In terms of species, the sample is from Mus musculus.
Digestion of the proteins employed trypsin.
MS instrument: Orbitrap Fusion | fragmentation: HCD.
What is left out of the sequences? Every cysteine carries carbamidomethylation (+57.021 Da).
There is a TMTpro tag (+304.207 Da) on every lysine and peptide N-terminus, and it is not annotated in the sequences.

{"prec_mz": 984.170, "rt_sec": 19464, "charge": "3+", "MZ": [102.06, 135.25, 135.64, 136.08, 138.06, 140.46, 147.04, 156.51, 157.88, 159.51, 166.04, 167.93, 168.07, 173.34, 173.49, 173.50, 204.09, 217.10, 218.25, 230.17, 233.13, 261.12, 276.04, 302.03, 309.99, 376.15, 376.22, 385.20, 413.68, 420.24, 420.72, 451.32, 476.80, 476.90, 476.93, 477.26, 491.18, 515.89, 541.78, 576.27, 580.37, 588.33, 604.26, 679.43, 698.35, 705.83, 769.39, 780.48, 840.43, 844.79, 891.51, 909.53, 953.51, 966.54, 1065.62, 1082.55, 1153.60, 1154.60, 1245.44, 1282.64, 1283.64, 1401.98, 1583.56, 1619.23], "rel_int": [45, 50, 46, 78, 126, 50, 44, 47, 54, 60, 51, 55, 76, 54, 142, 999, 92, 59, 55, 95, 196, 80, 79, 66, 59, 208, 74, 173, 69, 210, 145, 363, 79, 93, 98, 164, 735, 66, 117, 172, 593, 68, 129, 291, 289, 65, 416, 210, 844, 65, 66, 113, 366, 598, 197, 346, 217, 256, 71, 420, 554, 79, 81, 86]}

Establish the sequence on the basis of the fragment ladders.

Given a precursor m/z of 984.170 and a charge of 3+, the neutral mass equals 2949.488 Da.

Start at 19.018 (water plus a proton) and follow the y series from the C-terminus:
y1 451.32: +432.30 = K(+304.21)
y2 580.37: +129.05 = E
y3 679.43: +99.06 = V
y4 780.48: +101.05 = T
y5 909.53: +129.05 = E
y6 966.54: +57.01 = G
y7 1065.62: +99.08 = V
Spacing between the final y ion and MH+: 1884.88 = residues not identified by this step

b ladder from the N-terminus, baseline proton = 1.007:
b1 420.24: +419.23 = D with the terminal +304.21
b3 698.35: +278.11 = a gap, perhaps D + Y, or F + M
b4 769.39: +71.04 = A
b5 840.43: +71.04 = A
b6 953.51: +113.08 = L/I
b7 1082.55: +129.04 = E
b8 1153.60: +71.05 = A
b9 1282.64: +129.04 = E

b 1282.64 plus y 1065.62 differs from the neutral mass plus two protons by 603.24 = residues not identified by this step

Result: D[gap 278.11]AALEAE[gap 603.24]VGETVEK, incomplete where a mass is shown. I and L are not distinguished.

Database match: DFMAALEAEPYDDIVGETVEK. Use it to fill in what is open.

FM accounts for the 278.11 gap (calc. 278.109).
PYDDI accounts for the 603.24 gap (calc. 603.254).
The whole peptide comes to 2949.481 Da, against 2949.488 measured.

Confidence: high
Annotation:
102.06	imm(E)
136.08	imm(Y)
233.13	internal PY-CO
261.12	internal PY
376.15	internal PYD
420.24	b1
451.32	y1
491.18	internal PYDD
580.37	y2
604.26	internal PYDDI
679.43	y3
698.35	b3
769.39	b4
780.48	y4
840.43	b5
891.51	y5-H2O
909.53	y5
953.51	b6
966.54	y6
1065.62	y7
1082.55	b7
1153.60	b8
1154.60	b8 iso1
1282.64	b9
1283.64	b9 iso1